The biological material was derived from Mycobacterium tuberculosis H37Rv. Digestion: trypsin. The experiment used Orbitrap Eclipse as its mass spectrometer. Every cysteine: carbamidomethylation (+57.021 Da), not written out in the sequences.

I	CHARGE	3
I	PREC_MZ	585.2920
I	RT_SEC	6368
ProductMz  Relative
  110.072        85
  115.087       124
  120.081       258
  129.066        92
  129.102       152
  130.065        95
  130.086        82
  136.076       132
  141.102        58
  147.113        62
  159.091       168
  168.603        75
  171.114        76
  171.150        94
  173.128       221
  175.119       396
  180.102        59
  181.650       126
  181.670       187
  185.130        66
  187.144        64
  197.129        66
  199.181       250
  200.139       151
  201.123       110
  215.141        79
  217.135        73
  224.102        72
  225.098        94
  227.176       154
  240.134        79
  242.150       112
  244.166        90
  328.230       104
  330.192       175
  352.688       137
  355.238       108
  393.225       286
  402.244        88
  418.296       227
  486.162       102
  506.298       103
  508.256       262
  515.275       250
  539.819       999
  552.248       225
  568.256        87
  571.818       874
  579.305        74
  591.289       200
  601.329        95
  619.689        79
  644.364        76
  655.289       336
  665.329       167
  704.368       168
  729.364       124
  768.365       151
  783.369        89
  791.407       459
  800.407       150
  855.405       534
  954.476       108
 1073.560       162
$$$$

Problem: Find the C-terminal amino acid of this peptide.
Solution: Arginine, symbol R.

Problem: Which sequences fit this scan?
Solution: LLQMGDAAVSLM[Oxidation]DAFR
Probability: 99%

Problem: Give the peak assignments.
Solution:
m/z 175.12: y1
m/z 393.23: y3
m/z 508.26: y4
m/z 655.29: y5
m/z 768.37: y6
m/z 855.41: y7
m/z 954.48: y8
m/z 227.18: b2
m/z 355.24: b3
m/z 729.36: b7
m/z 800.41: b8
m/z 591.29: y5-CH4SO
m/z 791.41: y7-CH4SO
m/z 783.37: b8-NH3
m/z 199.18: a2
m/z 242.15: internal AAV
m/z 120.08: immonium F

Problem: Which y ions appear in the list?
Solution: y1, y3, y4, y5, y6, y7 and y8.

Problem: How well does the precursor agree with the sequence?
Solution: The m/z calculates to 585.2919, so the error is +0.2 ppm.